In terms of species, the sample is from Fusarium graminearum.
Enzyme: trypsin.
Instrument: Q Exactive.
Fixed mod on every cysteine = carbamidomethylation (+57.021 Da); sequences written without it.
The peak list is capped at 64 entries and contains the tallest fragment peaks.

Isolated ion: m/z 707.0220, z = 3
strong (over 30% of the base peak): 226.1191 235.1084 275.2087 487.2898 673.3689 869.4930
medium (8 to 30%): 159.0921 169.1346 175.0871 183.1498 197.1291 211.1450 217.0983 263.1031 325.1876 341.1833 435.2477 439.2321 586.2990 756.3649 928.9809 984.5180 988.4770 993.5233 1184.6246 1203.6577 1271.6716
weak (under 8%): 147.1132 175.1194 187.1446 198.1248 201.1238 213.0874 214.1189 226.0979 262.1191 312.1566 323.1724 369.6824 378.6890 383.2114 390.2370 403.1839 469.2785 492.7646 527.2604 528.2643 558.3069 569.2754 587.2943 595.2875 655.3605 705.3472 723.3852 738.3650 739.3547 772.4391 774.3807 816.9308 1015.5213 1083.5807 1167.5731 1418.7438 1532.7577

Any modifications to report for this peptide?
No, there is none to report.

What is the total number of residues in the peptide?
18 amino acid residues.

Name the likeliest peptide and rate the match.
DFPQVNFSTVDPVWPDKK
Match probability: 0.99
Could also be: none found

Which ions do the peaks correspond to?
147.1132 is y1; 275.2087 is y2; 390.2370 is y3; 487.2898 is y4; 673.3689 is y5; 772.4391 is y6; 869.4930 is y7; 435.2477 is y7++; 984.5180 is y8; 492.7646 is y8++; 1083.5807 is y9; 1184.6246 is y10; 1271.6716 is y11; 1418.7438 is y12; 1532.7577 is y13; 928.9809 is y16++; 263.1031 is b2; 469.2785 is y4-H2O; 655.3605 is y5-H2O; 993.5233 is y17-H2O++; 569.2754 is b5-H2O; 235.1084 is a2; 169.1346 is int(PV-CO); 197.1291 is int(PV); 198.1248 is int(PQ-CO); 201.1238 is int(TV); 213.0874 is int(DP); 214.1189 is int(VN); 226.1191 is int(PQ); 262.1191 is int(NF); 312.1566 is int(VDP); 325.1876 is int(PQV); 341.1833 is int(PDK); 383.2114 is int(PVW); 403.1839 is int(STVD); 439.2321 is int(PQVN); 527.2604 is int(WPDK); 586.2990 is int(PQVNF); 595.2875 is int(PVWPD); 723.3852 is int(PVWPDK); 159.0921 is W immonium

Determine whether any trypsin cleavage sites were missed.
The sequence shows 1: after K17.

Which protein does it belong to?
Phosphoglycerate mutase (MDCFG202_LOCUS108327, A0A9N8R7F2, Gibberella zeae), residues 97 to 114 (other genes whose proteins hold it: 1).

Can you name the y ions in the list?
y1, y2, y3, y4, y5, y6, y7, y8, y9, y10, y11, y12, y13 and y16.